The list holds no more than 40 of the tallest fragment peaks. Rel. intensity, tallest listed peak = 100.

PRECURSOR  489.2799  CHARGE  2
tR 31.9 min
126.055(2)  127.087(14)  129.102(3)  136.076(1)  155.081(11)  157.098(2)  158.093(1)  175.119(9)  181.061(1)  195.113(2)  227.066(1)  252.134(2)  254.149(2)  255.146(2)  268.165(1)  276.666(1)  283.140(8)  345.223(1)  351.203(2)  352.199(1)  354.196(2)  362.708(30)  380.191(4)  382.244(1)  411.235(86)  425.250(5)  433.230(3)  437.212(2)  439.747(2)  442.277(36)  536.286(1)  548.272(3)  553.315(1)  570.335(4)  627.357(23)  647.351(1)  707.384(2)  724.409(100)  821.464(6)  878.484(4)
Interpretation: VGPPGQPGLR (confident, 99%)
Calculated monoisotopic mass: 976.5454 Da; Protein: Collagen alpha-2(VIII) chain (COL8A2, P25067); Position in protein: 134-143; Species: Homo sapiens; Precursor neutral mass: 976.545 Da; Stretches of unproven order: G8-L9
Ion assignments: [(724.409, "y7"), (411.235, "y8++"), (442.277, "y4"), (362.708, "y7++"), (627.357, "y6"), (127.087, "int GP-CO"), (155.081, "int GP"), (175.119, "y1"), (283.140, "int PGQ"), (821.464, "y8"), (425.250, "y4-NH3"), (380.191, "int PPGQ"), (878.484, "y9"), (570.335, "y5"), (129.102, "a2"), (707.384, "y7-NH3"), (252.134, "int GPP"), (157.098, "b2"), (437.212, "int PGQPG"), (354.196, "y7-NH3++"), (439.747, "y9++"), (195.113, "int PP"), (351.203, "b4"), (254.149, "b3"), (553.315, "y5-NH3"), (268.165, "int PGL"), (158.093, "y1-NH3"), (345.223, "y3"), (536.286, "b6")]

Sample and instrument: Sample organism: Homo sapiens. Enzyme: trypsin. Fragmentation was carried out by HCD.